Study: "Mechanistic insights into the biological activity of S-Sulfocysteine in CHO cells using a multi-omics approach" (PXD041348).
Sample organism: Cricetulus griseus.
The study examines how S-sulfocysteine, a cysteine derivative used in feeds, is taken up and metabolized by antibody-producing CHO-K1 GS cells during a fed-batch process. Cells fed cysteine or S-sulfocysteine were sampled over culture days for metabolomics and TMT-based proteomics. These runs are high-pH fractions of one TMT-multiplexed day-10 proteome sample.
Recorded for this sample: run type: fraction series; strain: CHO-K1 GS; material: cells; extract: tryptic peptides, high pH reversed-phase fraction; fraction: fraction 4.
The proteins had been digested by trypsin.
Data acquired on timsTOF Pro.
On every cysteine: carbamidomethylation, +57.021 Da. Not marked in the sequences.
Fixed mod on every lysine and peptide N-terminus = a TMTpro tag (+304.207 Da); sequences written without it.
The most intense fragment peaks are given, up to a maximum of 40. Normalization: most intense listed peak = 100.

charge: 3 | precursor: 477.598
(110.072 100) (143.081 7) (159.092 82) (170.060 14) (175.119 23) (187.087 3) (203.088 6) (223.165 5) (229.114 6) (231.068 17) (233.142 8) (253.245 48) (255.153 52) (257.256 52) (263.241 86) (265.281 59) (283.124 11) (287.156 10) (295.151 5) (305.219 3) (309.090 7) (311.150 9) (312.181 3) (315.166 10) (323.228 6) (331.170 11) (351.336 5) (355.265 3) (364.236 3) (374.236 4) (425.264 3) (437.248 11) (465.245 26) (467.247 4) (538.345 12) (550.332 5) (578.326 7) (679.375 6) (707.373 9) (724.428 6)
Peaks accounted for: 110.072 imm(H), 159.092 imm(W), 465.245 b1, 175.119 y1, 538.345 y4, 437.248 a1, 707.373 b3, 578.326 b2, 724.428 y5, 679.375 a3, 295.151 y2-17, 550.332 a2, 312.181 y2, 425.264 y3, 364.236 internal LIH
Top candidate: CLEWLIHR (0.99)
Calculated monoisotopic mass: 1429.7825 Da
Bond coverage: 7 of 7
Observed mass: 1429.772 Da
Order not shown by the fragments: none